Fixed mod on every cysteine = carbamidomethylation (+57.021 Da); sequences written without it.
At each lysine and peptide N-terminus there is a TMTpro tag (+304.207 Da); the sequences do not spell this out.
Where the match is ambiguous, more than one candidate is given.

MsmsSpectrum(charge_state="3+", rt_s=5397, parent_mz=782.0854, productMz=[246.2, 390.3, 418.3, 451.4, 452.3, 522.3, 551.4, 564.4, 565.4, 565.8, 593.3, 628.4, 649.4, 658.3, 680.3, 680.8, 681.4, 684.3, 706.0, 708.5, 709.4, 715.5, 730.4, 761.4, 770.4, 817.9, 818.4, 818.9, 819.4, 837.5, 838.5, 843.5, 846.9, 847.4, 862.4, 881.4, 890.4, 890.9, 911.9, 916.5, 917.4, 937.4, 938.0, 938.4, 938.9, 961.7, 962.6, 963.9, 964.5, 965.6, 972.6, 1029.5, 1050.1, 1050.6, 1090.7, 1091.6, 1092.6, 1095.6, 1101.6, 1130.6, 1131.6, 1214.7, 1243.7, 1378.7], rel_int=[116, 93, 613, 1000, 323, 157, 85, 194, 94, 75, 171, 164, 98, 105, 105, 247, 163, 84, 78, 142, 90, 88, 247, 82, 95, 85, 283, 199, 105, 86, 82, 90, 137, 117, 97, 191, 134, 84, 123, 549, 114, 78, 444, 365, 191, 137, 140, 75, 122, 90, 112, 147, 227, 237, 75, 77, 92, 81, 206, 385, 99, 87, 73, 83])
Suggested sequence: IPLSQEEITLQ[Deamidated]GHAFEAR
P(correct): 98%
Mods: deamidation on Q11; Monoisotopic mass: 2343.2395 Da; Precursor mass error: -2.2 ppm; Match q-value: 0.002; Protein match: Methylcrotonoyl-CoA carboxylase subunit alpha, mitochondrial (MCCC1, Q96RQ3); Protein positions: 368-385; Neutral mass: 2343.234 Da; Order not shown by the fragments: P2-L3, Q11-G12, F15-E16, A17-R18
Peak annotations: 418.3 b1+ | 916.5 y8+ | 1130.6 y10+ | 730.4 y6+ | 1050.1 b16++ | 1101.6 b7+ | 593.3 y5+ | 628.4 b3+ | 522.3 y4+ | 1029.5 y9+ | 911.9 b14++ | 246.2 y2+ | 917.4 y8+ 13C | 972.6 b6+ | 658.3 b9++ | 1131.6 y10+ 13C | 649.4 b9-H2O++ | 770.4 y7-NH3+ or b11-H2O++ | 390.3 a1+ | 843.5 b5+ | 715.5 b4+ | 1214.7 b8+ | 706.0 b10-H2O++ | 565.8 y10++ | 963.9 y17++ | 1243.7 y11+

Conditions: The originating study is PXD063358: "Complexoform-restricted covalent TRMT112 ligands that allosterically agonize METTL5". Sample organism: Homo sapiens. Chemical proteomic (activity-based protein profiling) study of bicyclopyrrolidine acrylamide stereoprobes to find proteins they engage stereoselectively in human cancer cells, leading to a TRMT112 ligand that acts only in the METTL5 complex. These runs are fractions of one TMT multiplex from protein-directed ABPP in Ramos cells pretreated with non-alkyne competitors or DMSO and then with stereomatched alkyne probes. Experimental condition: strain: Ramos; material: cells; extract: streptavidin enrichment of probe-labelled proteins (protein-directed ABPP); method: TMT multiplex, MS3, Orbitrap; multiplexed conditions: DMSO or competitors FWG-1A, FWG-1B, FWG-2A, FWG-2B (50 µM, 3 h) followed by alkyne probes FWG-3A, FWG-3B, FWG-4A, FWG-4B (10 µM, 1 h); fraction: 06. The peptides result from digestion with trypsin. Method used for fragmentation: CID. Fragment m/z values are accurate only to about 0.5.